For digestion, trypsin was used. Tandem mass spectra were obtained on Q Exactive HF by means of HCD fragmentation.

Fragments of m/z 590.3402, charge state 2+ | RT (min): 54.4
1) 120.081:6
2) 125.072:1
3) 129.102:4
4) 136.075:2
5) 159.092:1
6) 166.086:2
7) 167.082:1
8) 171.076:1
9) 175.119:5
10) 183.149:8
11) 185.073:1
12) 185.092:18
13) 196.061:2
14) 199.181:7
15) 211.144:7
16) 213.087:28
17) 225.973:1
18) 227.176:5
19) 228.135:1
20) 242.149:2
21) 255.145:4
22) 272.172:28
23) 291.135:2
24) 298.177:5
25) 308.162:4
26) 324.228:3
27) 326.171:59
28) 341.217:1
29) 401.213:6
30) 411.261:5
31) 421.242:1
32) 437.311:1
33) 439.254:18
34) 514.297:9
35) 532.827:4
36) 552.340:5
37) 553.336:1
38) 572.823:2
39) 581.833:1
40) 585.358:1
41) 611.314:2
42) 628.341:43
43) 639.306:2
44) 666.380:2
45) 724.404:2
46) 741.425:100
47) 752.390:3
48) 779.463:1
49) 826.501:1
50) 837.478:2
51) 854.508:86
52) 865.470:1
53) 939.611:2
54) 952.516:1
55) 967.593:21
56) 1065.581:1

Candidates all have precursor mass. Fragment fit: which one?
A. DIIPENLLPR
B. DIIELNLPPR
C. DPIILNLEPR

Answer: C, DPIILNLEPR.

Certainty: 99%
Matched peaks: 741.425: y6+; 854.508: y7+; 326.171: b3+; 628.341: y5+; 213.087: b2+; 272.172: y2+; 967.593: y8+; 185.092: a2+; 439.254: b4+; 514.297: y4+; 183.149: internal PI-CO; 199.181: internal II-CO; 211.144: internal PI; 401.213: y3+; 552.340: b5+; 298.177: a3+; 227.176: internal II; 411.261: a4+; 175.119: y1+; 308.162: b3-H2O+; 255.145: y2-NH3+; 532.827: y9++; 324.228: internal PII; 611.314: y5-NH3+; 666.380: b6+; 724.404: y6-NH3+; 837.478: y7-NH3+; 437.311: internal PIIL; 228.135: internal LN; 779.463: b7+; 421.242: b4-H2O+; 341.217: internal ILN